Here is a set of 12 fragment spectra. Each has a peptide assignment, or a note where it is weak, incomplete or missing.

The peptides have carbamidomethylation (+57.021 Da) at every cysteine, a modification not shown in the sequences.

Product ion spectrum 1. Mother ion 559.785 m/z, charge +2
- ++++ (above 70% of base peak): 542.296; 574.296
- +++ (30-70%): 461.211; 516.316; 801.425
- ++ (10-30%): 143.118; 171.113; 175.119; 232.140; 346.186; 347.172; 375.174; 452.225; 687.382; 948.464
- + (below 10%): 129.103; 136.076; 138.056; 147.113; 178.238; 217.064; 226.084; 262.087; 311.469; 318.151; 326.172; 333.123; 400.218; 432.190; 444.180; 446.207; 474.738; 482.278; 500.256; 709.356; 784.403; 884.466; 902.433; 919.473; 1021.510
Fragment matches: 175.12 y_1 +R, 232.14 y_2 +G, 347.17 y_3 +N[Deamidated], 461.21 y_4 +N, 574.30 y_5 +L, 687.38 y_6 +I, 801.43 y_7 +N, 948.46 y_8 +M[Oxidation], 474.74 y_8(2+), 171.11 b_2 +VA, 318.15 b_3 +M[Oxidation], 432.19 b_4 +N, 444.18 y_4-17, 784.40 y_7-17, 884.47 y_8-64, 143.12 a_2, 262.09 internal M[Oxidation]N, 333.12 internal AM[Oxidation]N, 375.17 internal M[Oxidation]NI, 446.21 internal AM[Oxidation]NI
Shortlist:
  VAM[Oxidation]NILNN[Deamidated]GR (moderate)
  VAM[Oxidation]NILN[Deamidated]NGR (very low)

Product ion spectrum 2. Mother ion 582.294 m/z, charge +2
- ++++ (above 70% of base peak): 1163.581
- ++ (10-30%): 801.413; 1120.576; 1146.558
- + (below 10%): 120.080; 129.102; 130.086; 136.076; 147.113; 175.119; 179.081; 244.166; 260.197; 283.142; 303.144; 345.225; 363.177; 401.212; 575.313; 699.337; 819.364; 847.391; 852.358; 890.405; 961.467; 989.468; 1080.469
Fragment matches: 175.12 y_1 +R, 345.23 y_3 +AV, 575.31 y_5 +TE, 801.41 y_7 +PE, 401.21 y_7(2+), 363.18 b_2 +[Carbamyl]-YR, 819.36 b_6, 890.41 b_7 +A, 989.47 b_8 +V, 179.08 a_1, 1163.58 p, 136.08 Imm-Y
Shortlist:
  [Carbamyl]-YRPETEAVR (moderate)

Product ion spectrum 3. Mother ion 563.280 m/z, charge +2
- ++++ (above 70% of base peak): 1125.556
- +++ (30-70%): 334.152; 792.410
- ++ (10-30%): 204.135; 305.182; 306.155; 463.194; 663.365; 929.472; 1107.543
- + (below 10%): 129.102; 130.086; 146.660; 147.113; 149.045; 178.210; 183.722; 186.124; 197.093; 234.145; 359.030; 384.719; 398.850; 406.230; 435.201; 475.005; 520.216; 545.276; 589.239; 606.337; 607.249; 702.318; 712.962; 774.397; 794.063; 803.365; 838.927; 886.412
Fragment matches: 147.11 y_1 +K, 204.14 y_2 +G, 305.18 y_3 +T, 406.23 y_4 +T, 663.37 y_7 +GSL, 792.41 y_8 +E, 929.47 y_9 +H, 197.09 b_2 +VN[Ammonia-loss], 334.15 b_3 +H, 463.19 b_4 +E, 520.22 b_5 +G, 607.25 b_6 +S, 129.10 y_1-18, 130.09 y_1-17, 186.12 y_2-18, 774.40 y_8-18, 589.24 b_6-18, 702.32 b_7-18, 803.37 b_8-18, 306.16 a_3, 435.20 a_4, 1125.56 p
Shortlist:
  VN[Ammonia-loss]HEGSLTTGK (moderate)

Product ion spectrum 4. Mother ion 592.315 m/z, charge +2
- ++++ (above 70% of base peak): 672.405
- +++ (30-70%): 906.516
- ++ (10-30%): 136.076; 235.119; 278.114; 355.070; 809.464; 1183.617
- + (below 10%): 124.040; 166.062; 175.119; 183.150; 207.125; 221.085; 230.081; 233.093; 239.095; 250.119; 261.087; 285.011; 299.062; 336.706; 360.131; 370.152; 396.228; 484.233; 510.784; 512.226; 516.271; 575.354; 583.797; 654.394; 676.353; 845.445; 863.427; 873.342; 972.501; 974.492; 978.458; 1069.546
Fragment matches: 175.12 y_1 +R, 575.35 y_5, 672.41 y_6 +P, 336.71 y_6(2+), 809.46 y_7 +H, 906.52 y_8 +P, 510.78 y_9(2+) +N, 278.11 b_2 +YN, 512.23 b_4 +PH, 654.39 y_6-18, 396.23 y_7-18(2+), 261.09 b_2-17, 250.12 a_2, 484.23 a_4, 583.80 p-17(2+), 1183.62 p, 207.13 internal PH-28, 235.12 internal PH, 136.08 Imm-Y
Shortlist:
  YNPHPTVLSR (very high)

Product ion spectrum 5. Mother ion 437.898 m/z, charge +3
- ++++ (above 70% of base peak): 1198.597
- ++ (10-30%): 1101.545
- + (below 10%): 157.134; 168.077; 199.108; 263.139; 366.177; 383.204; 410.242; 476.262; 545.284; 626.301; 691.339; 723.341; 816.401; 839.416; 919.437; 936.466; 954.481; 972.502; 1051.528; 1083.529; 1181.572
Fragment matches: 263.14 y_2 +PF, 476.26 y_4 +GR, 816.40 y_7 +PQN[Deamidated], 972.50 y_8 +R, 1101.55 y_9 +E, 1198.60 y_10 +P, 1083.53 y_9-18, 1181.57 y_10-17, 383.20 internal PER, 723.34 internal PERPQN[Deamidated]
Shortlist:
  LPERPQN[Deamidated]GRPF (high)

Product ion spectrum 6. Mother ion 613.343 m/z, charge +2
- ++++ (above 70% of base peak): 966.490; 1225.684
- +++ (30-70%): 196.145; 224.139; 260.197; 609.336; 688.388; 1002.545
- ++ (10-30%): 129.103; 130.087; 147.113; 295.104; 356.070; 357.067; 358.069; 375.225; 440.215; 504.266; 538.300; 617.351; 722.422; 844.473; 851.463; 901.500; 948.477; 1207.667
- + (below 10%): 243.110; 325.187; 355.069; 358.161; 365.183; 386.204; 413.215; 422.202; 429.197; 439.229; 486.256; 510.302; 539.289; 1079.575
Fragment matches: none made
Shortlist: unknown

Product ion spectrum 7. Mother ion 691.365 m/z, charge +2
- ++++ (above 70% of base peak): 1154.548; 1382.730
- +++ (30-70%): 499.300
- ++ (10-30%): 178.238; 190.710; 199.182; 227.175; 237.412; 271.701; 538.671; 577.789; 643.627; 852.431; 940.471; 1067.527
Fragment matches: 499.30 y_4, 852.43 y_7 +ESH, 1067.53 y_10 +GAS, 1154.55 y_11 +S, 577.79 y_11(2+), 227.18 b_2 +IL, 199.18 a_2
Shortlist:
  ILSGASESHPNIR as its M+1 isotope (high)

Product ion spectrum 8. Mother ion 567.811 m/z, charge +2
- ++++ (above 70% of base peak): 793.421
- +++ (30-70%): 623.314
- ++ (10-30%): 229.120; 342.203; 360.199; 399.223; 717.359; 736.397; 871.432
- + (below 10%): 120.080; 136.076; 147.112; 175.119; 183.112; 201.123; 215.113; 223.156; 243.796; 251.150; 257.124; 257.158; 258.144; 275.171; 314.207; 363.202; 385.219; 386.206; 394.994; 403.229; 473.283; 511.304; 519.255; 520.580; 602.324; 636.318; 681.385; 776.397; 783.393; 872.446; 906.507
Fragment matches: 147.11 y_1 +K, 275.17 y_2 +Q, 403.23 y_3 +Q, 623.31 y_5 +GY, 736.40 y_6 +L, 793.42 y_7 +G, 906.51 y_8 +I, 229.12 b_2 +[Formyl]-SL, 342.20 b_3 +I, 399.22 b_4 +G, 258.14 y_2-17, 385.22 y_3-18, 386.21 y_3-17, 776.40 y_7-17, 201.12 a_2, 314.21 a_3, 257.12 internal QQ, 136.08 Imm-Y
Shortlist:
  [Formyl]-SLIGLGYQQK (high)

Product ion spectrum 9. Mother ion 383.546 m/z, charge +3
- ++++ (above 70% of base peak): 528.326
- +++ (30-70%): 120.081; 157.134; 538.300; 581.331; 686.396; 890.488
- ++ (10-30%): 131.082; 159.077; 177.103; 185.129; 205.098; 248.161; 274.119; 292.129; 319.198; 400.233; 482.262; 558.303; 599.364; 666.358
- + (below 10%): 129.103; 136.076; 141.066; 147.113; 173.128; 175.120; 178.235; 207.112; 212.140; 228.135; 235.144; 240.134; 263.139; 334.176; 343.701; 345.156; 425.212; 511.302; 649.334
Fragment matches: 147.11 y_1 +K, 528.33 y_4 +PQR, 599.36 y_5 +A, 686.40 y_6 +S, 343.70 y_6(2+), 890.49 y_8 +GF, 159.08 b_2 +GT, 129.10 y_1-18, 511.30 y_4-17, 141.07 b_2-18, 240.13 b_3-18, 131.08 a_2, 177.10 internal GF-28, 205.10 internal GF, 274.12 internal GFS-18, 292.13 internal GFS, 120.08 Imm-F
Shortlist:
  GTVGFSAPQRK as its M+1 isotope (very high)

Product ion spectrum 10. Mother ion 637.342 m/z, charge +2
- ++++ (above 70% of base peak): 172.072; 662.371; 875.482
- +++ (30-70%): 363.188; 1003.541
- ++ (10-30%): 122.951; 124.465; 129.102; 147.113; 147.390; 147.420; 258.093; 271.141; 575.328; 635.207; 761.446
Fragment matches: 147.11 y_1 +K, 363.19 y_3 +TD, 662.37 y_6 +SIV, 761.45 y_7 +V, 875.48 y_8 +N, 1003.54 y_9 +Q, 172.07 b_2 +GN, 271.14 b_3 +V, 129.10 y_1-18
Shortlist:
  GNVQNVSIVTDK (very high)

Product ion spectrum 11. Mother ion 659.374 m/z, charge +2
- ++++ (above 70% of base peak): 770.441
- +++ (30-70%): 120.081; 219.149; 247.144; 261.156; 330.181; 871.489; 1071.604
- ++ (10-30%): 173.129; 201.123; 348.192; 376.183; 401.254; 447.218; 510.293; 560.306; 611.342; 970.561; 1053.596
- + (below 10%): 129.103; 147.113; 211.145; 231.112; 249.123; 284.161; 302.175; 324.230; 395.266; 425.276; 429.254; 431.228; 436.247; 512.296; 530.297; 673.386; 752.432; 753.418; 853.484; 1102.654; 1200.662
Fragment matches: 147.11 y_1 +K, 261.16 y_2 +N, 376.18 y_3 +N[Deamidated], 447.22 y_4 +A, 560.31 y_5 +L, 673.39 y_6 +L, 770.44 y_7 +P, 871.49 y_8 +T, 436.25 y_8(2+), 970.56 y_9 +V, 1071.60 y_10 +T, 247.14 b_2 +VF, 348.19 b_3 +T, 129.10 y_1-18, 753.42 y_7-17, 853.48 y_8-18, 1053.60 y_10-18, 1200.66 y_11-18, 330.18 b_3-18, 429.25 b_4-18, 530.30 b_5-18, 219.15 a_2, 173.13 internal TV-28, 201.12 internal TV, 211.15 internal PL, 231.11 internal FT-18, 249.12 internal FT, 324.23 internal PLL, 395.27 internal PLLA, 425.28 internal TPLL, 510.29 internal PLLAN[Deamidated], 120.08 Imm-F
Shortlist:
  VFTVTPLLAN[Deamidated]NK (high)

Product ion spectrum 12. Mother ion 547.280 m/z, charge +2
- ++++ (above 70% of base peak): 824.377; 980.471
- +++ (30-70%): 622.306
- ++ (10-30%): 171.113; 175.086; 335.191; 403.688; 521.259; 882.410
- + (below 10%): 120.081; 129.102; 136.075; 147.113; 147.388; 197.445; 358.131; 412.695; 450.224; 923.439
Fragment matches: 147.11 y_1 +K, 335.19 y_3 +TS, 450.22 y_4 +D, 521.26 y_5 +A, 622.31 y_6 +T, 824.38 y_7 +W[Oxidation], 412.70 y_7(2+), 923.44 y_8 +V, 980.47 y_9 +G, 171.11 b_2 +IG, 129.10 y_1-18, 403.69 y_7-18(2+)
Shortlist:
  IGVW[Oxidation]TADTSK (high)

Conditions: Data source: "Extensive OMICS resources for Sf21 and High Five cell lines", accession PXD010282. The study's record names Spodoptera frugiperda and Trichoplusia ni. Peptides were produced with trypsin as the protease. Fragment peaks have been charge-reduced to 1+ wherever their charge could be determined.